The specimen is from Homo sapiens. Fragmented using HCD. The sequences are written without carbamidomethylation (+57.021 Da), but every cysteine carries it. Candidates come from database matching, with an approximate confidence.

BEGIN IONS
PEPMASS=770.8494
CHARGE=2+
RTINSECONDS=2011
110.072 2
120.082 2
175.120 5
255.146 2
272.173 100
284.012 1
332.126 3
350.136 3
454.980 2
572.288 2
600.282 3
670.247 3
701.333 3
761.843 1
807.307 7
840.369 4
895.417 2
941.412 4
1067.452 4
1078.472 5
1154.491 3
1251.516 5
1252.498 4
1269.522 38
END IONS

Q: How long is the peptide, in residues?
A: It contains 14 residues.

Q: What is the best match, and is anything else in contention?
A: N(deam)SFIHTGHGDSDPR
P(correct): 99%

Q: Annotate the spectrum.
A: 110.072 = imm(H); 120.082 = imm(F); 175.120 = y(1); 255.146 = y(2)-NH3; 272.173 = y(2); 332.126 = b(3)-H2O; 350.136 = b(3); 572.288 = a(5); 600.282 = b(5); 701.333 = b(6); 761.843 = precursor-H2O^2; 840.369 = y(8); 895.417 = b(8); 941.412 = y(9); 1067.452 = b(10); 1078.472 = y(10); 1154.491 = b(11); 1251.516 = b(12)-H2O; 1252.498 = b(12)-NH3; 1269.522 = b(12)

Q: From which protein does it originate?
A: Activated CDC42 kinase 1 (TNK2, Q07912), residues 460 to 473.

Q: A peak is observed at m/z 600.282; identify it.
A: You are looking at b(5) at m/z 600.282, which corresponds to the first 5 residues (NSFIH), charge 1+.